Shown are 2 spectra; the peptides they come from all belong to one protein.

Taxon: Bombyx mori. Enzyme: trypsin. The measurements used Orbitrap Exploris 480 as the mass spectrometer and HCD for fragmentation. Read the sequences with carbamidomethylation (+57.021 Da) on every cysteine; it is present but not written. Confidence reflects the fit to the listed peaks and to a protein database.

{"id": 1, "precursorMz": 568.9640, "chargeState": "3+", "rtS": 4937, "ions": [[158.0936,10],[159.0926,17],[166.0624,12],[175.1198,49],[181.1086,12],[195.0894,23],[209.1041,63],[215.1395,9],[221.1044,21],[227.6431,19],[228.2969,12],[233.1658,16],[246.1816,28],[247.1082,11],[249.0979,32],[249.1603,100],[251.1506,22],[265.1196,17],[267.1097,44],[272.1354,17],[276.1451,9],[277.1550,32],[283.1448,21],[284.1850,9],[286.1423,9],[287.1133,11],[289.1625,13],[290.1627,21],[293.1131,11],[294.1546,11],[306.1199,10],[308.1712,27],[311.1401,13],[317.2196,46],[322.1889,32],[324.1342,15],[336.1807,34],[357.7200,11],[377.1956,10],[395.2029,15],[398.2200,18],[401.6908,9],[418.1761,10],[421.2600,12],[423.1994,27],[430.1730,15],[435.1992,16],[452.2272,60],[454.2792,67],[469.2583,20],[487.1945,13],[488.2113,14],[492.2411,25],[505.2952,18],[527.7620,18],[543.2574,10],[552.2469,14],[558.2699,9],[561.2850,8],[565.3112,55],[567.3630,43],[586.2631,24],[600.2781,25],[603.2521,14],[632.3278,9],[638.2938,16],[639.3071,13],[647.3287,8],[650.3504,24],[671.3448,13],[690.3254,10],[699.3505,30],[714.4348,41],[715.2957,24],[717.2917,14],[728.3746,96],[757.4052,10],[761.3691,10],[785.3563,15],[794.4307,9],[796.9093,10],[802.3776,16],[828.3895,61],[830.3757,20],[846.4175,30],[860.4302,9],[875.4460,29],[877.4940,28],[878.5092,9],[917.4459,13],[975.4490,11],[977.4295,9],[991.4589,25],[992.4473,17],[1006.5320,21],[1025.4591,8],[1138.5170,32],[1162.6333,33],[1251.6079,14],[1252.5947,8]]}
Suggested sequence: LYEHGVEYFLHAVK
Assignment confidence: very strong, 99%
Next best: none
Peak assignments: y2+ 246.1816, y3+ 317.2196, y4+ 454.2792, y4++ 227.6431, y5+ 567.3630, y5++ 284.1850, y6+ 714.4348, y6++ 357.7200, y7+ 877.4940, y8+ 1006.5320, y10+ 1162.6333, y11++ 650.3504, b2+ 277.1550, b4+ 543.2574, b4++ 272.1354, b5+ 600.2781, b6+ 699.3505, b7+ 828.3895, b8+ 991.4589, b9+ 1138.5170, b10+ 1251.6079, a2+ 249.1603, GVE internal 286.1423, HGV internal 294.1546, HAV internal 308.1712, LHA internal 322.1889, FLH internal 398.2200, LHAV internal 421.2600, EHGV internal 423.1994, YEH internal 430.1730, FLHA internal 469.2583, YEHG internal 487.1945, YFLH internal 561.2850

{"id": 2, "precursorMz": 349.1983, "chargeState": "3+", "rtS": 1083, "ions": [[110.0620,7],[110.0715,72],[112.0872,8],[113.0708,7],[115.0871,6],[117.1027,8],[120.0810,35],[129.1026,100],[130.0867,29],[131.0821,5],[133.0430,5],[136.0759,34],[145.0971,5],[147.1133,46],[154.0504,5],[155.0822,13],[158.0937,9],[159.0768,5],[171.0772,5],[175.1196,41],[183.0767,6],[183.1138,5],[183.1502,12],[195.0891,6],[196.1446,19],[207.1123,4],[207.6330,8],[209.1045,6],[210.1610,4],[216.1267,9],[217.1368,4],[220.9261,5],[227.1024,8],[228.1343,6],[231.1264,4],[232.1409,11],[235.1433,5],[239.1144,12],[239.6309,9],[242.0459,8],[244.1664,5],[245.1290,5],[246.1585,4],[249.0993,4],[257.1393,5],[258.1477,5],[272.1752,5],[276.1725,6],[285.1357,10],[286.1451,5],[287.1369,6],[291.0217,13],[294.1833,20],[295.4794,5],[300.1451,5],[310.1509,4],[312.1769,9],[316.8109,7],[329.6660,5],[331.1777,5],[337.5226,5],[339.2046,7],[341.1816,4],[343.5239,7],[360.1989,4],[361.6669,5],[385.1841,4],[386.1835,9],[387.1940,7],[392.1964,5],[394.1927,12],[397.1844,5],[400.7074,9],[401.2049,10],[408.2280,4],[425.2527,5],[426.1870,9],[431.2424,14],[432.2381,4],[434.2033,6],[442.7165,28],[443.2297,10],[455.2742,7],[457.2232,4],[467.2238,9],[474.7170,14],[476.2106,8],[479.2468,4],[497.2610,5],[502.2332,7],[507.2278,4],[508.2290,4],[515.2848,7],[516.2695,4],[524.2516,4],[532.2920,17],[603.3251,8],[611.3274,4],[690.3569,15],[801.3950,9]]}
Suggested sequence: KVQSATHFK
Assignment confidence: very strong, 99%
Next best: none
Peak assignments: y1+ 147.1133, y2+ 294.1833, y3+ 431.2424, y3++ 216.1267, y4+ 532.2920, y5+ 603.3251, y6+ 690.3569, y1-H2O+ 129.1026, y1-NH3+ 130.0867, y2-H2O+ 276.1725, y7-NH3+ 801.3950, y7-H2O++ 400.7074, y7-NH3++ 401.2049, b2-H2O+ 210.1610, b3-NH3+ 339.2046, b4-H2O+ 425.2527, precursor-NH3+++ 343.5239, QSA internal 287.1369, ATH internal 310.1509, THF internal 386.1835, SATH internal 397.1844, ATHF internal 457.2232, H immonium 110.0715, F immonium 120.0810

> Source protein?
Vacuolar protein sorting-associated protein 4 (VPS4, D0FH76).

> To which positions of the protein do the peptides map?
LYEHGVEYFLHAVK (32-45), KVQSATHFK (349-357).

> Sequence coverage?
Sequence coverage is 5% (23 of 438 residues).